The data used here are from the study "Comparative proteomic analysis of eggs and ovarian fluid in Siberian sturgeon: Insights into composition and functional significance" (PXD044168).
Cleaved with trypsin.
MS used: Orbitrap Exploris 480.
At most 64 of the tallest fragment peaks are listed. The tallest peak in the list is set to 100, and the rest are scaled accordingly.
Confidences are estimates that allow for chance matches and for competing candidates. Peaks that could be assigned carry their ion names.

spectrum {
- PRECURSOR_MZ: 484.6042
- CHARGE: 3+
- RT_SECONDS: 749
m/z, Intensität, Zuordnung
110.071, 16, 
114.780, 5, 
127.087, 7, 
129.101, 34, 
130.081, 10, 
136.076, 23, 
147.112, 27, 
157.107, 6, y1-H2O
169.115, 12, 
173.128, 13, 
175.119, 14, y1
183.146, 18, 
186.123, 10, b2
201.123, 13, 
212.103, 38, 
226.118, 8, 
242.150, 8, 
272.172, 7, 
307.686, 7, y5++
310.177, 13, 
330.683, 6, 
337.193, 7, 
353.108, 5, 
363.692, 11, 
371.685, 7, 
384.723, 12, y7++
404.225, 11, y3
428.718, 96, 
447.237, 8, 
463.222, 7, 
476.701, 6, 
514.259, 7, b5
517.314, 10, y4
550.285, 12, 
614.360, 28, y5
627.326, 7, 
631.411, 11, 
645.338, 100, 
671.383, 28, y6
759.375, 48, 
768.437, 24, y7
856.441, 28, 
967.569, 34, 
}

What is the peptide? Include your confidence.
GKEQAVAPGPITQR
Confidence: high
Lower-ranked matches: none

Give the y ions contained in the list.
y1, y3, y4, y5, y6 and y7.

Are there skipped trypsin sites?
1 altogether: after K2.